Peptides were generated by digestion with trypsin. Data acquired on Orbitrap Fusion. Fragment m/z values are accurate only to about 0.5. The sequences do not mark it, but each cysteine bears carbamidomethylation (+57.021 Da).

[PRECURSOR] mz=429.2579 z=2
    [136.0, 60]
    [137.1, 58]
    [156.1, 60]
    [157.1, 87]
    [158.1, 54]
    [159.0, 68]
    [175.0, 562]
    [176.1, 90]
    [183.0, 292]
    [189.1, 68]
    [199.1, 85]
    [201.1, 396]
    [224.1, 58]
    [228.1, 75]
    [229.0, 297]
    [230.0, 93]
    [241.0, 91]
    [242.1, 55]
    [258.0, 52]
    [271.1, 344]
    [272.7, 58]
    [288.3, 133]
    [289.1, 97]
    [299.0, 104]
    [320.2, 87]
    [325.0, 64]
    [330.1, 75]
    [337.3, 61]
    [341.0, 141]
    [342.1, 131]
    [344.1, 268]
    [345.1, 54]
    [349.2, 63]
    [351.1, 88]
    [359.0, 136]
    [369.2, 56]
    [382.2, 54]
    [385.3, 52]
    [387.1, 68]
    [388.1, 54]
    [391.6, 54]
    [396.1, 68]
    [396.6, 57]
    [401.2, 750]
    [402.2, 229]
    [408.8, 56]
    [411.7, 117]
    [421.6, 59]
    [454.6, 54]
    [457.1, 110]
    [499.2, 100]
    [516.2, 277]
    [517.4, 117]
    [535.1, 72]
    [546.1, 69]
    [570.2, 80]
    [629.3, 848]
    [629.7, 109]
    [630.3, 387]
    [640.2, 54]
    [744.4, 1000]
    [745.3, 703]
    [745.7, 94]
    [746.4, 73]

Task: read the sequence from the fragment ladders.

The precursor ion (m/z 429.2579, charge 2+) has a neutral mass of 856.501 Da.

The y-ion series, read from the C-terminus, with a start of 19.018 (water plus a proton):
y1 175.0: +156.0 = R
y2 288.3: +113.3 = L/I
y3 401.2: +112.9 = L/I
y4 516.2: +115.0 = D
y5 629.3: +113.1 = L/I
y6 744.4: +115.1 = D
Gap from the last y ion to MH+: 113.1 = L/I

b-ion series, N-terminus onward, starting at 1.007 (a proton):
b2 229.0: +228.0 = a gap that fits D + L/I, or E + V, or M + P, or N + N (order open)
b3 342.1: +113.1 = L/I
b4 457.1: +115.0 = D
b5 570.2: +113.1 = L/I
MH+ - H2O - last b ion: 269.3 = a gap that fits L/I + R (order open)

The peptide that matches is IDLDILR, with a calculated mass of 856.502 Da. The mass differences alone cannot distinguish L from I.

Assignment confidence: near certain
Assigned peaks: y1 (175.0) | y2 (288.3) | y3 (401.2) | y4 (516.2) | y5 (629.3) | y6 (744.4) | b2 (229.0) | b3 (342.1) | b4 (457.1) | b5 (570.2) | y1-H2O (157.1) | y2-NH3 (271.1) | y4-NH3 (499.2) | a2 (201.1) | y3 isotope (402.2) | y4 isotope (517.4)